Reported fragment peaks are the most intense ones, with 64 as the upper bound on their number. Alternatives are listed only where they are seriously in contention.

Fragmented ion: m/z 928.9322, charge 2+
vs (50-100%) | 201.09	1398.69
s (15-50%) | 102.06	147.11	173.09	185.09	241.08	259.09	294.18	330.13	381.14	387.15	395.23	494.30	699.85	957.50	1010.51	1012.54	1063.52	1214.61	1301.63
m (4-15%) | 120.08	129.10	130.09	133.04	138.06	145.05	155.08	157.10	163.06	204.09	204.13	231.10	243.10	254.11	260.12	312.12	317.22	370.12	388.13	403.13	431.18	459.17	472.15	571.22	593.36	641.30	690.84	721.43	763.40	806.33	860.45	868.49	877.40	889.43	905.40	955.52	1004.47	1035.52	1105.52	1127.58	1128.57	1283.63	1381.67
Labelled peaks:
147.11 y1
294.18 y2
395.23 y3
494.30 y4
593.36 y5
721.43 y6
868.49 y7
955.52 y8
1012.54 y9
1127.58 y10
1214.61 y11
1301.63 y12
1398.69 y13
699.85 y13(2+)
201.09 b2
330.13 b3
459.17 b4
129.10 y1-H2O
130.09 y1-NH3
1283.63 y12-H2O
1381.67 y13-NH3
690.84 y13-H2O(2+)
312.12 b3-H2O
173.09 a2
431.18 a4
157.10 internal PS-CO
185.09 internal PS
231.10 internal EE-CO
241.08 internal EE-H2O
259.09 internal EE
370.12 internal EEE-H2O
387.15 internal PSSD
388.13 internal EEE
102.06 immonium E
120.08 immonium F
Peptide candidates:
- AEEEPSSDGSFQVVTFK (0.99)
Mods: none | Elemental formula: C81H121N19O31 | Theoretical neutral mass: 1855.8476 Da | Mass error: +1.2 ppm | Matched intensity: 73% | Backbone bonds with an ion: 15 of 16 | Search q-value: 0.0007 | Protein: Sodium/hydrogen exchanger 3 (Slc9a3, G3X939) | Position in protein: 27-43 | Organism: Mus musculus | Observed mass: 1855.850 Da | Termini: one end was not made by the enzyme | Order taken from the database: A1-E2

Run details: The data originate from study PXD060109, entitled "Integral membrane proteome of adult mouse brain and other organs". The sample analysed here came from Mus musculus. Conditions of this sample: genotype: wild type; material: kidney; extract: integral membrane fraction (carbonate-extracted); time: adult. Digestion of the proteins employed trypsin.